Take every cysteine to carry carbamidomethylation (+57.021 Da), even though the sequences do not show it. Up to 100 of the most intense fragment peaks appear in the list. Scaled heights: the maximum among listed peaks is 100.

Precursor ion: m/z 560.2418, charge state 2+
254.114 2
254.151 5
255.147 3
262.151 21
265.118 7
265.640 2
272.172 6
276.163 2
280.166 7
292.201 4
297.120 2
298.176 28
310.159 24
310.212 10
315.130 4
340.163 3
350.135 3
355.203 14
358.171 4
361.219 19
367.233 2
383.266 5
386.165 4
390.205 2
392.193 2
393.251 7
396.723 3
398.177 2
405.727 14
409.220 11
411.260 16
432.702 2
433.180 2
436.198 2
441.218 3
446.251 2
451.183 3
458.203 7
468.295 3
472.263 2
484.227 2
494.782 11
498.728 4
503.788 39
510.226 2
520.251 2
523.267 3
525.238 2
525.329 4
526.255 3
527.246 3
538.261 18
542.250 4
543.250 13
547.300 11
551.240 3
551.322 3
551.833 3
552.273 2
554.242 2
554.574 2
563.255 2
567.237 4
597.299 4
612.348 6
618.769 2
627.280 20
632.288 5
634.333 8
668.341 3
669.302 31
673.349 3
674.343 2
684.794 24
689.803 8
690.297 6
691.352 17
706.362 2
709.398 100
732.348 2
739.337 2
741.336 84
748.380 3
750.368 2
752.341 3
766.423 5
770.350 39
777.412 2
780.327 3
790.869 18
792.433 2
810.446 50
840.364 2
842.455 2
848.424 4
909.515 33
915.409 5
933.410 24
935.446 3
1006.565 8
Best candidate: GEYTMEFSR 0.99
Molecular formula: C48H70N12O17S
Calculated monoisotopic mass: 1118.4703 Da
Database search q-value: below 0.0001
Order not shown by the fragments: G1-E2, S8-R9
Fragment ions:
* 262.15 = y2
* 350.14 = b3
* 392.19 = y3-NH3
* 409.22 = y3
* 451.18 = b4
* 458.20 = y7-H2O++
* 520.25 = y4-H2O
* 538.26 = y4
* 551.24 = p-H2O++
* 669.30 = y5
* 752.34 = y6-H2O
* 770.35 = y6
* 915.41 = y7-H2O
* 933.41 = y7

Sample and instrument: Taxon: Myxococcus xanthus. The sample: material: cells; treatment: biotin 100 µM and cephalexin 35 µg/ml; time: 4 h; medium: 1% CTT liquid medium; extract: streptavidin enrichment of biotinylated proteins, on-bead tryptic digest. The digest was prepared with trypsin. MS/MS on Orbitrap Exploris 480, fragmentation by HCD.